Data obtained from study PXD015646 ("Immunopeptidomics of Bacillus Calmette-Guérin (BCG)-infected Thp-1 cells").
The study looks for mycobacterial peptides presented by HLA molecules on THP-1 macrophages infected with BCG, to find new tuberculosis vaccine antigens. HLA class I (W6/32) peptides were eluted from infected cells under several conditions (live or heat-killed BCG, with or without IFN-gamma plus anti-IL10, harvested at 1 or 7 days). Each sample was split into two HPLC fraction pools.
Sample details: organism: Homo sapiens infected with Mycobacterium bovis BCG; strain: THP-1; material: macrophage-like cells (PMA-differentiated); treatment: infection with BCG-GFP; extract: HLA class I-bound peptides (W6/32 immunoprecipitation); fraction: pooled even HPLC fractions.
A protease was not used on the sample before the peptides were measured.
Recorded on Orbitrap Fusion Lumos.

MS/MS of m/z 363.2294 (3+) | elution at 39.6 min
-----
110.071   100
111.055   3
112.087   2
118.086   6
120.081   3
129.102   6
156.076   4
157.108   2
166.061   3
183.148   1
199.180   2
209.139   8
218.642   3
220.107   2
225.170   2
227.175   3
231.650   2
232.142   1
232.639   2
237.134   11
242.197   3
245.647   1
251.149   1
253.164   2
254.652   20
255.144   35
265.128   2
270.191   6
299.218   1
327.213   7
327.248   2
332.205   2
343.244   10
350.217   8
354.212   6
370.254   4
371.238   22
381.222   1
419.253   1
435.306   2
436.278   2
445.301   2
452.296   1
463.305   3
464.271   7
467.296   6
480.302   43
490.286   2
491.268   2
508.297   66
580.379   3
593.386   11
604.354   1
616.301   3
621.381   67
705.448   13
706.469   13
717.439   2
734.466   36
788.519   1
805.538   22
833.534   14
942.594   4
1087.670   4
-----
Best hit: RLTHLLVHV
Chance of being right: 99%
PTMs: none | Error: +0.2 ppm | Intensity explained: 84% | Backbone bonds with an ion: 7 of 8 | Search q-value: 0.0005 | Observed mass: 1086.666 Da
Assignments:
110.071 → immonium H
112.087 → immonium R-NH3
118.086 → y(1)
199.180 → internal LL-CO
227.175 → internal LL
237.134 → y(2)-H2O
242.197 → a(2)
245.647 → b(4)-H2O++
251.149 → internal HL
253.164 → b(2)-NH3
254.652 → b(4)++
255.144 → y(2)
270.191 → b(2)
343.244 → a(3)
350.217 → internal LVH
354.212 → y(3)
371.238 → b(3)
467.296 → y(4)
480.302 → a(4)
490.286 → b(4)-H2O
491.268 → b(4)-NH3
508.297 → b(4)
580.379 → y(5)
593.386 → a(5)
604.354 → b(5)-NH3
621.381 → b(5)
706.469 → a(6)
717.439 → y(6)
734.466 → b(6)
805.538 → a(7)
833.534 → b(7)
1087.670 → prec